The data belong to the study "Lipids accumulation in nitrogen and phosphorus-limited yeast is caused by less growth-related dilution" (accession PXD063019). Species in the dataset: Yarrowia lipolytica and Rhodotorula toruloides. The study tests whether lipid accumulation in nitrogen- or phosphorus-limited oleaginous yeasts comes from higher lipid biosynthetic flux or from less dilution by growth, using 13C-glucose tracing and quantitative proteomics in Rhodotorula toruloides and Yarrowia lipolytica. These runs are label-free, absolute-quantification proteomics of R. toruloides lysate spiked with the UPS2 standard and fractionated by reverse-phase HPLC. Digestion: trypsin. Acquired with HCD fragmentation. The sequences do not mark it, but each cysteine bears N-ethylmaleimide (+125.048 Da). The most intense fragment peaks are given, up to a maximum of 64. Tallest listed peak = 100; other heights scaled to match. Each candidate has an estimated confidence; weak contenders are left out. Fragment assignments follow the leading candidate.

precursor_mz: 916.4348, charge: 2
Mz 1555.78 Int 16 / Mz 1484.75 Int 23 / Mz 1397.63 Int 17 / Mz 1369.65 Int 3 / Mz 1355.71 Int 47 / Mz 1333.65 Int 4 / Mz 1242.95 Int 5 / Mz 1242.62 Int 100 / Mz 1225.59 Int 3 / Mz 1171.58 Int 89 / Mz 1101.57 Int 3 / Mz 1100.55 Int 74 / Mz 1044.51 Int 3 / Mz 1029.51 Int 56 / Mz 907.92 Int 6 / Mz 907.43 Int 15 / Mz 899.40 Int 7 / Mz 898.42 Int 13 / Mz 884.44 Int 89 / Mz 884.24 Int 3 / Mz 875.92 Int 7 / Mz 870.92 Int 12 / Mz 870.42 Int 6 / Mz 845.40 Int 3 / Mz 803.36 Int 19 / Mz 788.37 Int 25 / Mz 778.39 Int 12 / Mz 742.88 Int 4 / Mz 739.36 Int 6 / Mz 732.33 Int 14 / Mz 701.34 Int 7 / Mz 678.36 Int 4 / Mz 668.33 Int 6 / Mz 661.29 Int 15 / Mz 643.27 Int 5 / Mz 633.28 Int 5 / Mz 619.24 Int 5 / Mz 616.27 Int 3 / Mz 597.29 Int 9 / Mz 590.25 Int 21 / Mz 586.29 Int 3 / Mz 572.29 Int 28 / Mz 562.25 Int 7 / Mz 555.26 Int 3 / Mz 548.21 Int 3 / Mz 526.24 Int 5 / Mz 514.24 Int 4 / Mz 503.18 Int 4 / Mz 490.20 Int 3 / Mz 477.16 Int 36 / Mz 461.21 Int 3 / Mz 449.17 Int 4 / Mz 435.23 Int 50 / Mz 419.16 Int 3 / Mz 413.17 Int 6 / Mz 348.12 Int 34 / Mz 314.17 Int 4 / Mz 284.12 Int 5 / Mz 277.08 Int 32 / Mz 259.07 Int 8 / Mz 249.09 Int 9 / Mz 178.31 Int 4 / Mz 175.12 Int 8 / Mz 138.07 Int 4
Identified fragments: y1 175.12 | y3 435.23 | y4 572.29 | y5 701.34 | y6 788.37 | y8 1029.51 | y9 1100.55 | y10 1171.58 | y11 1242.62 | y12 1355.71 | y12++ 678.36 | y13 1484.75 | y13++ 742.88 | y14 1555.78 | y14++ 778.39 | b2 277.08 | b3 348.12 | b4 477.16 | b5 590.25 | b6 661.29 | b7 732.33 | b8 803.36 | b10 1044.51 | b13 1397.63 | y7-NH3 899.40 | y11-NH3 1225.59 | b2-H2O 259.07 | b3-CH4SO 284.12 | b4-CH4SO 413.17 | b6-CH4SO 597.29 | b6-H2O 643.27 | b8-CH4SO 739.36 | a2 249.09 | a4 449.17 | a5 562.25 | precursor-CH4SO++ 884.44 | precursor-H2O++ 907.43 | precursor-NH3++ 907.92 | int(AEL) 314.17
Sequence: M[+15.9949]EAELAAAIQSEHPYR
Certainty: very high, 99%
PTMs: oxidation on M1
Calculated mass: 1830.8570 Da
Bond coverage: 12 of 15
Residues whose order the peaks leave open: M1-E2, I9-Q10, P14-Y15